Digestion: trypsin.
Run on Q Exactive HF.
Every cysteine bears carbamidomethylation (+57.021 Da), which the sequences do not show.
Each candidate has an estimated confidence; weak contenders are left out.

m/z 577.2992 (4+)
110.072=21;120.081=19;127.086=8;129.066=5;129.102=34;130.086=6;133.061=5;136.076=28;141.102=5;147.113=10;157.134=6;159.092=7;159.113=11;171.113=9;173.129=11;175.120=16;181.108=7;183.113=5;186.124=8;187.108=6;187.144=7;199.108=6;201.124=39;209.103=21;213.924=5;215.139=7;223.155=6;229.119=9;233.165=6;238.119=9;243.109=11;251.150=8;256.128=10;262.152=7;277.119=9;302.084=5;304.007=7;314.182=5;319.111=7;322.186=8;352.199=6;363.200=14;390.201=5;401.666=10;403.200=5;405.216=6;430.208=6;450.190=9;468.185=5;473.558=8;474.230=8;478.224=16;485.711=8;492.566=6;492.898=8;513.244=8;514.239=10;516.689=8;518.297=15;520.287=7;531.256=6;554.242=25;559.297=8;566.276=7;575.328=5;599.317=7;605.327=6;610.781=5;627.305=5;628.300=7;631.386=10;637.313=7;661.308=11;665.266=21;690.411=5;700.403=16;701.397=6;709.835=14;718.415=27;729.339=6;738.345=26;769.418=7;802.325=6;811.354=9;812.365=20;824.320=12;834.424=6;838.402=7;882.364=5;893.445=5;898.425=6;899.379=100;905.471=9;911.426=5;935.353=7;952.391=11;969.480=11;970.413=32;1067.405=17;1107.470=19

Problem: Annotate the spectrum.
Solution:
ion	m/z
H immonium	110.072
F immonium	120.081
internal-IG	171.113
internal-LS-CO	173.129
y1	175.120
internal-HA-CO	181.108
internal-LS-H2O	183.113
internal-TI-CO	187.144
internal-PT	199.108
internal-LS	201.124
internal-HA	209.103
internal-TI	215.139
internal-IH-CO	223.155
internal-GPT-H2O	238.119
internal-IH	251.150
internal-GPT	256.128
internal-FE	277.119
internal-IHA	322.186
internal-TIH	352.199
internal-FEI	390.201
y6(2+)	401.666
b3	405.216
y7(2+)	450.190
y12(3+)	473.558
y8(2+)	485.711
y13(3+)	492.566
y13(3+) 13C	492.898
b4	518.297
internal-PTIHA	520.287
y9(2+)	554.242
y10(2+)	610.781
b5	631.386
y11(2+)	661.308
y5	665.266
b6-H2O	700.403
y12(2+)	709.835
b6	718.415
y13-H2O(2+)	729.339
y13(2+)	738.345
y6	802.325
y15(2+)	838.402
y7	899.379
y8	970.413
y9	1107.470

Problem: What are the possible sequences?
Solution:
1) KFEILSIGPTIHAPHSCNER (confidence 0.99)

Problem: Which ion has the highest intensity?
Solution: The peak at m/z 899.379 belongs to y7, i.e. the last 7 residues (PHSCNER), charge 1+.

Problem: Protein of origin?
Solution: Aminoacyl-histidine dipeptidase (pepD, A0AAI8QH35), residues 414 to 433.